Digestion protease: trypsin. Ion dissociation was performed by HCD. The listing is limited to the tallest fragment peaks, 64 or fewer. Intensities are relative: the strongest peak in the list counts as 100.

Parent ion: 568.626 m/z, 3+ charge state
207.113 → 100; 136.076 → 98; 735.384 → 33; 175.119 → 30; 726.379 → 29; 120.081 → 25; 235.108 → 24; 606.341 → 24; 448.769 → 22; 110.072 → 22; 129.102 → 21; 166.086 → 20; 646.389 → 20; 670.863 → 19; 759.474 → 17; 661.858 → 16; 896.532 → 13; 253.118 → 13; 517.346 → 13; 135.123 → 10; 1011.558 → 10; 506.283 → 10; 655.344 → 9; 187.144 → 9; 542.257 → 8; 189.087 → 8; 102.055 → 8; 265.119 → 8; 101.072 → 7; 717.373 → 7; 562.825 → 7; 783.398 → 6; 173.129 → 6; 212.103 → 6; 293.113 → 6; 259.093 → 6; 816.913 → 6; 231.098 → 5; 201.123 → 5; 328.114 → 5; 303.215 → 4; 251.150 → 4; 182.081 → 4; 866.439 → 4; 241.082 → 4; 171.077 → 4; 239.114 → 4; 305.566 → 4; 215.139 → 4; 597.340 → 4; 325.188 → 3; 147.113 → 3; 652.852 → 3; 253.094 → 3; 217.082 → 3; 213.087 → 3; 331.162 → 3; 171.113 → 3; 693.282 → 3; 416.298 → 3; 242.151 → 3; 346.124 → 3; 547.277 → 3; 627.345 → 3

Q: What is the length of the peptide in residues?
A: The peptide has 14 residues.

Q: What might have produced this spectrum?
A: AYEESLDHLETLKR
Assignment confidence: 0.99
Runners-up: nothing close

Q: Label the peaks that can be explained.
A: y1 at 175.119; y2 at 303.215; y3 at 416.298; y4 at 517.346; y5 at 646.389; y6 at 759.474; y7 at 896.532; y7++ at 448.769; y8 at 1011.558; y8++ at 506.283; y9++ at 562.825; y10++ at 606.341; y11++ at 670.863; y12++ at 735.384; y13++ at 816.913; b2 at 235.108; y10-H2O++ at 597.340; y11-H2O++ at 661.858; y12-H2O++ at 726.379; a2 at 207.113; int SL-CO at 173.129; int TL-CO at 187.144; int ES-CO at 189.087; int SL at 201.123; int ET-H2O at 213.087; int TL at 215.139; int ES at 217.082; int ET at 231.098; int EE-H2O at 241.082; int HL at 251.150; int DH at 253.094; int EE at 259.093; int YE-CO at 265.119; int YE at 293.113; int EES-H2O at 328.114; int EES at 346.124; immonium E at 102.055; immonium H at 110.072; immonium Y at 136.076

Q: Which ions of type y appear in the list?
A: y1, y2, y3, y4, y5, y6, y7, y8, y9, y10, y11, y12 and y13.

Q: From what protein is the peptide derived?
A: Myosin-1 (Myh1, Q5SX40), residues 1494 to 1507.

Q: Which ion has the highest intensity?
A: mz=207.113; ion=a2; description=the first 2 residues (AY), charge 1+, minus CO